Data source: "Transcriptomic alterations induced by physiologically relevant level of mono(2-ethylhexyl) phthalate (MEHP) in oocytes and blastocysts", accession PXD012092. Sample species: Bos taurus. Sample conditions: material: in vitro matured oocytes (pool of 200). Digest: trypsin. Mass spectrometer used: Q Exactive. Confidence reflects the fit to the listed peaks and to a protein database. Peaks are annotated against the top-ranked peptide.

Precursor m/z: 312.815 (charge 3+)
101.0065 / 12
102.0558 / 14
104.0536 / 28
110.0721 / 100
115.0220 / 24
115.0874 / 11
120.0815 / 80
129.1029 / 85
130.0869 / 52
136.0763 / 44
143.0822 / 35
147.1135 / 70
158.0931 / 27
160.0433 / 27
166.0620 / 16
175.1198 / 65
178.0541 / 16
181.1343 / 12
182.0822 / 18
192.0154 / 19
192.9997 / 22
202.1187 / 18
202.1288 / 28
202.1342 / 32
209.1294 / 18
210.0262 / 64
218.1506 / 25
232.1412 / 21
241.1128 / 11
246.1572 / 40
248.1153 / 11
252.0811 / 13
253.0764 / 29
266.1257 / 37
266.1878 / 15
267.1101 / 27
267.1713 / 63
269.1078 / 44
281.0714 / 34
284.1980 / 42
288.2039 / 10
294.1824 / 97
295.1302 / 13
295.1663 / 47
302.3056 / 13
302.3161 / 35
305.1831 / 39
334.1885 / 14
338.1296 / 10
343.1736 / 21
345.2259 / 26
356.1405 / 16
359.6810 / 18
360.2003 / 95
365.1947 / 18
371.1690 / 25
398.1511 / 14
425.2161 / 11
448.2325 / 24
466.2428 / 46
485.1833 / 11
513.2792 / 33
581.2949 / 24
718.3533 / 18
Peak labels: Imm-H at 110.0721; y1-H2O at 129.1029; Imm-F at 120.0815; y1 at 147.1135; y1-NH3 at 130.0869; y3 at 305.1831; Imm-M at 104.0536; y2 at 218.1506; y5 at 581.2949; y6 at 718.3533; y6++ at 359.6810; b3 at 356.1405; int MHE at 398.1511; Imm-E at 102.0558; b4 at 485.1833; b3-H2O at 338.1296
Possible sequences:
1. SMHEFSAK (99%)
Intensity explained: 30% | Bonds covered: 6 of 7 | Protein match: Phospholipid hydroperoxide glutathione peroxidase (GPX4, Q9N2J2) | Protein positions: 40-47 | Measured neutral mass: 935.423 Da | Stretches of unproven order: S1-M2